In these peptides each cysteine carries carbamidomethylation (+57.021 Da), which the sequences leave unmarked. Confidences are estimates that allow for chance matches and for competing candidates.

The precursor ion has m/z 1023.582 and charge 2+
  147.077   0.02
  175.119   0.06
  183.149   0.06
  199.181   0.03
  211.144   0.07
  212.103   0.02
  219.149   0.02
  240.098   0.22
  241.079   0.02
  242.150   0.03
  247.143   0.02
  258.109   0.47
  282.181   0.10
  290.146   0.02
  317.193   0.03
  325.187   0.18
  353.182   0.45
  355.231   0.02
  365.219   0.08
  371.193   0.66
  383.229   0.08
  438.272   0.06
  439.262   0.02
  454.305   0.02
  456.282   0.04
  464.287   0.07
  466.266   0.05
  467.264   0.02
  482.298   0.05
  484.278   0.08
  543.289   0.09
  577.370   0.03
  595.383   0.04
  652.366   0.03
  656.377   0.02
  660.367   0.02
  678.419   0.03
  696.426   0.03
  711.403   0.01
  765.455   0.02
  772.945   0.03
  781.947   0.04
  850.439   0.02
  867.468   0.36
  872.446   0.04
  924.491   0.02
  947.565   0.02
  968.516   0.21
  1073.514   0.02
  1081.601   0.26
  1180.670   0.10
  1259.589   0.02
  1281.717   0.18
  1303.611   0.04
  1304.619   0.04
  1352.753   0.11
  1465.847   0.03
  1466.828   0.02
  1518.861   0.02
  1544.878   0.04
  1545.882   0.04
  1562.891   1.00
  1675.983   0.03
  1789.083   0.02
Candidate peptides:
* EQLIPLATVLTPNLPEAAR [99%]
PTMs: none
Monoisotopic mass: 2045.1521 Da
Matched intensity: 88%
Bond coverage: 14 of 18
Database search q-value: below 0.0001
Protein match: hydroxymethylpyrimidine kinase (Pden_0042, A1AY15)
Species: Paracoccus denitrificans
Measured neutral mass: 2045.149 Da
Annotated peaks: 1562.89 -> y_15, 371.19 -> b_3, 258.11 -> b_2, 353.18 -> b_3-H2O, 867.47 -> y_8, 1081.60 -> y_10, 240.10 -> b_2-H2O, 968.52 -> y_9, 1281.72 -> y_12, 325.19 -> int PNL, 1352.75 -> y_13, 1180.67 -> y_11, 282.18 -> int PLA, 543.29 -> y_5, 383.23 -> int PLAT, 484.28 -> b_4, 211.14 -> int IP, 175.12 -> y_1, 183.15 -> int IP-CO, 466.27 -> b_4-H2O, 482.30 -> int PLATV, 595.38 -> int PLATVL, 456.28 -> a_4, 1545.88 -> y_15-H2O 13C, 781.95 -> y_15^2, 1544.88 -> y_15-H2O, 1465.85 -> y_14, 242.15 -> int QL, 1675.98 -> y_16, 317.19 -> y_3, 772.95 -> y_15-H2O^2, 850.44 -> y_8-NH3, 212.10 -> int PN, 765.46 -> b_7, 241.08 -> b_2-NH3, 947.57 -> b_9-H2O, 355.23 -> int QLI, 656.38 -> y_6

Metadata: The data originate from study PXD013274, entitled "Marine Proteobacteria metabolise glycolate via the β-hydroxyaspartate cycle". The sample comes from Paracoccus denitrificans PD1222. Experimental condition: strain: PD1222; material: cells; time: mid-exponential phase; extract: SDS lysate, tryptic peptides (SP3). Cleaved with trypsin. Which instrument? Q Exactive.